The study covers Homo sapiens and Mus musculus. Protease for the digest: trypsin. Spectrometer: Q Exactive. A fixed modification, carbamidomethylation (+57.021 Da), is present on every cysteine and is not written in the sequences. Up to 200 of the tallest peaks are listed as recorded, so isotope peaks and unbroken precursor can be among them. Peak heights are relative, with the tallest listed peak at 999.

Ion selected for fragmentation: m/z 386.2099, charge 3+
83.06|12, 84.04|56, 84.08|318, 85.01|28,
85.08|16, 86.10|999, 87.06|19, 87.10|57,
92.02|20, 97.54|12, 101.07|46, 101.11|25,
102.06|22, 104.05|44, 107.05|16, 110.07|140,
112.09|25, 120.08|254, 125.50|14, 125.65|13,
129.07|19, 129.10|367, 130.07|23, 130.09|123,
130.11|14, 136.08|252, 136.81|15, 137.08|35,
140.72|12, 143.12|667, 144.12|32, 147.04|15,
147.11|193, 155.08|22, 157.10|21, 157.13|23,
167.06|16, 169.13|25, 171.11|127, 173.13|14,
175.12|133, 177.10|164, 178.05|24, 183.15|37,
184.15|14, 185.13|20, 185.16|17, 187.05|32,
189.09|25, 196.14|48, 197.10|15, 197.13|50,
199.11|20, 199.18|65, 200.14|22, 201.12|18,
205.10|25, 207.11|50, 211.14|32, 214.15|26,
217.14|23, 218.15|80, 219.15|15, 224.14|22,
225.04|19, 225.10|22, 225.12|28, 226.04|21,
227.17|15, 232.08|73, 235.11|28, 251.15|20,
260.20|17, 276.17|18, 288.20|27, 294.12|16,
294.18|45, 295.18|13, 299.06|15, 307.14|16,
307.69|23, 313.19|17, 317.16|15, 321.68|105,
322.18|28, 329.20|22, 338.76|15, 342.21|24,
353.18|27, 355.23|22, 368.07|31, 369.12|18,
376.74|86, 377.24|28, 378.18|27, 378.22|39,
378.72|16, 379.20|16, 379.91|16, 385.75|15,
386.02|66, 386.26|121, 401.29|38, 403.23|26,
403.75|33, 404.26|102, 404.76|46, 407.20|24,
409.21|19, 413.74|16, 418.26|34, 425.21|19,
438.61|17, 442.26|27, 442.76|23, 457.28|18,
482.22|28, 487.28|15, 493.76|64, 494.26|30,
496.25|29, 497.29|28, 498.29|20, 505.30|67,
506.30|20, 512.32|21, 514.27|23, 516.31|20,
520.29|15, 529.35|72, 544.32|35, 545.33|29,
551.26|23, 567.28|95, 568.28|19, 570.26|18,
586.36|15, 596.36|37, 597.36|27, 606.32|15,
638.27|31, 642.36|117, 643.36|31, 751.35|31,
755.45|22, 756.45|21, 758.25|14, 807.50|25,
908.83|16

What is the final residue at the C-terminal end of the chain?
K, lysine.

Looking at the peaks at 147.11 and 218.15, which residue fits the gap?
The spacing comes out at 71.04. That corresponds to alanine (A), residue mass 71.04.

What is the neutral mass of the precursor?
1155.608 Da. Working: subtract the proton mass 1.00728 from the m/z, then multiply by 3.

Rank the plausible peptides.
  LCGAIHSSIAK, 99%

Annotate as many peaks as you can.
147.11 -> y1; 218.15 -> y2; 418.26 -> y4; 505.30 -> y5; 642.36 -> y6; 321.68 -> y6++; 755.45 -> y7; 378.22 -> y7++; 413.74 -> y8++; 442.26 -> y9++; 129.10 -> y1-H2O; 130.09 -> y1-NH3; 200.14 -> y2-H2O; 201.12 -> y2-NH3; 425.21 -> internal IHSS; 84.08 -> K-NH3 immonium; 86.10 -> L/I immonium; 101.11 -> K immonium; 110.07 -> H immonium; 85.08 -> K-NH3 immonium isotope; 87.10 -> L/I immonium isotope; 130.11 -> y1-H2O isotope; 219.15 -> y2 isotope; 322.18 -> y6++ isotope; 378.72 -> y7++ isotope; 442.76 -> y9++ isotope; 506.30 -> y5 isotope; 643.36 -> y6 isotope; 756.45 -> y7 isotope

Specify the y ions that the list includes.
y1, y2, y4, y5, y6, y7, y8 and y9.